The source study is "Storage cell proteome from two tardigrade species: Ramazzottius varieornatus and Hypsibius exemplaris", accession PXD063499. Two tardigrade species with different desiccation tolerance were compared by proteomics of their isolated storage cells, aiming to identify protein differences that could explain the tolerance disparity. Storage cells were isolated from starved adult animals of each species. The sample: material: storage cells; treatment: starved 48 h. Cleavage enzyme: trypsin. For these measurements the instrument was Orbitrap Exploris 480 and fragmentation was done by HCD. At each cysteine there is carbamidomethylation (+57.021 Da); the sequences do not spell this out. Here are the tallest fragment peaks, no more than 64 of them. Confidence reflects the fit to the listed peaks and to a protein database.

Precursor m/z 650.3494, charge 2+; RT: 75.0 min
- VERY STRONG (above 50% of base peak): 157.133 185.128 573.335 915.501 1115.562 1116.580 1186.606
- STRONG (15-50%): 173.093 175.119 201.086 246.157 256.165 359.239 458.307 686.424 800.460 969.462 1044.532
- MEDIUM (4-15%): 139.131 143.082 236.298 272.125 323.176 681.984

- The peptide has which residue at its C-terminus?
  Arginine, written R.

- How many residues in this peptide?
  Number of residues: 12.

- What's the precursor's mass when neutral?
  First m/z − 1.00728, then × 2: 1298.684 Da.

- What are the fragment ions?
  175.12 is y1 +R, 246.16 is y2 +A, 359.24 is y3 +L, 458.31 is y4 +V, 573.34 is y5 +D, 686.42 is y6 +L, 800.46 is y7 +N, 915.50 is y8 +D, 1044.53 is y9 +E, 1115.56 is y10 +A, 1186.61 is y11 +A, 185.13 is b2 +IA, 256.17 is b3 +A, 157.13 is a2, 143.08 is int(AA), 173.09 is int(AE-28), 201.09 is int(AE), 272.13 is int(AAE)

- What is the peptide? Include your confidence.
  IAAEDNLDVLAR
How sure: 99%
Next best: none in contention

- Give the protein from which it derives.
  Translation initiation factor eIF2B subunit gamma (RvY_06972-1, A0A1D1VA02, Ramazzottius varieornatus), residues 278 to 289.

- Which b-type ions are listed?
  b2 and b3.

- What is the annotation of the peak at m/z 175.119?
  What appears at m/z 175.119 is y1, namely the last residue (R), charge 1+.